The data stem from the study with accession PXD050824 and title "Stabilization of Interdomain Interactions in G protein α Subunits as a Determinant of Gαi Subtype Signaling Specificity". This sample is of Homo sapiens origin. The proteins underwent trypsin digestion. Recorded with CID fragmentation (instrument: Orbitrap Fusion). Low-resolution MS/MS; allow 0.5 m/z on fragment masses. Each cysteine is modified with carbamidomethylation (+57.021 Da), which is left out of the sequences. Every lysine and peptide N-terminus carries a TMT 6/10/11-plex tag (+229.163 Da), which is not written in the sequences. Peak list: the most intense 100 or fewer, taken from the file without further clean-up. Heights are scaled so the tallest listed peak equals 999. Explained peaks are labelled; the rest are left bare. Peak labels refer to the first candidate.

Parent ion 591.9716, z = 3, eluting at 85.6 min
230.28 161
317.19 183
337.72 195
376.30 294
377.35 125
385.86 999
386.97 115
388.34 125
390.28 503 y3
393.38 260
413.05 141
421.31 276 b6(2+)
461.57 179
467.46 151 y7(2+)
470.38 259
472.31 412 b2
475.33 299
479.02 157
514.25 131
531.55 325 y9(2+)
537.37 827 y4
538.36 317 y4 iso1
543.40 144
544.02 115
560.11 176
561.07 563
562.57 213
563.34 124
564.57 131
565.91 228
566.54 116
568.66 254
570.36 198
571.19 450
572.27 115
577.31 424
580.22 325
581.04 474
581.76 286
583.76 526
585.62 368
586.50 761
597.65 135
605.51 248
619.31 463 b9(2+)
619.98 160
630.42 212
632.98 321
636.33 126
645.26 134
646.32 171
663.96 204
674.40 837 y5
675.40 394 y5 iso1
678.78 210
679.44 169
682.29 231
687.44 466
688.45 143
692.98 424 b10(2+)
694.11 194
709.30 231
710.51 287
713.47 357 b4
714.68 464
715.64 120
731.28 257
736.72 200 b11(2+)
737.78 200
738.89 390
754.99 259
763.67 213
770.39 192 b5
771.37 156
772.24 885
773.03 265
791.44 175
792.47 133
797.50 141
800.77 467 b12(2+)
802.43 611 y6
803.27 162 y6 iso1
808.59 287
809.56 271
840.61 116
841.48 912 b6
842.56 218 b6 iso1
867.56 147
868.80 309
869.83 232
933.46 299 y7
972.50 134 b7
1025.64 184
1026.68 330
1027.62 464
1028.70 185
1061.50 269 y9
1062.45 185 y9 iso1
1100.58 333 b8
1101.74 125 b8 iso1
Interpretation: NQLQGAMQHFSQR
Confidence: confident, 99%
Calculated monoisotopic mass: 1772.8943 Da
Precursor mass error: -0.8 ppm
Cleavages seen: 10 of 12
Measured neutral mass: 1772.893 Da